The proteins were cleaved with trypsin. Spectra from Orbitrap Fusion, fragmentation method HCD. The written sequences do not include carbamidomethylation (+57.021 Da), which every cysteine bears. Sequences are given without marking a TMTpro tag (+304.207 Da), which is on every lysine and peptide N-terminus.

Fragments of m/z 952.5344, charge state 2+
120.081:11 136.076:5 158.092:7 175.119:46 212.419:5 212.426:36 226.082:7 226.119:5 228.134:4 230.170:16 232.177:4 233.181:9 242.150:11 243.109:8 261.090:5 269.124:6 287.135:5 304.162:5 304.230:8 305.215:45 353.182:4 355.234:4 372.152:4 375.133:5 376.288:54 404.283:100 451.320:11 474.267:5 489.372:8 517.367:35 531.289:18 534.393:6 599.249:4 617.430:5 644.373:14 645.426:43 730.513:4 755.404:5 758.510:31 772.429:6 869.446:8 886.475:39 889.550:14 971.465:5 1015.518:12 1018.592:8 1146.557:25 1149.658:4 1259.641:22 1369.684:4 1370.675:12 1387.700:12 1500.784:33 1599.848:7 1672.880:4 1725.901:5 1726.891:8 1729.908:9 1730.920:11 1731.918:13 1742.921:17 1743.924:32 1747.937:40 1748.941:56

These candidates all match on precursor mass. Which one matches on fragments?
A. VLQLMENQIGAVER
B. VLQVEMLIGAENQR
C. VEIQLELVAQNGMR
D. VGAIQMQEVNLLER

VLQLMENQIGAVER, choice A. b and y ions matched in the spectrum: 18 for A, 7 for B, 3 for C and 7 for D.

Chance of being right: 0.99
Labelled peaks:
ion	m/z
b1	404.283
a1	376.288
y1	175.119
tag ion	305.215
b3	645.426
y8	886.475
b2	517.367
y13	1500.784
b4	758.510
y10	1146.557
y11	1259.641
y5	531.289
b5	889.550
y6	644.373
y12-NH3	1370.675
y9	1015.518
y12	1387.700
int(LQ)	242.150
y8-NH3	869.446
b6	1018.592
a2	489.372
int(NQ)	243.109
y1-NH3	158.092
y7	772.429
a3	617.430
int(ME)	261.090
y2	304.162
y2-NH3	287.135
y4	474.267
y7-NH3	755.404
int(MEN)	375.133
a4	730.513
y12-H2O	1369.684
int(ENQ)	372.152
int(GAV)	228.134
int(LQL)	355.234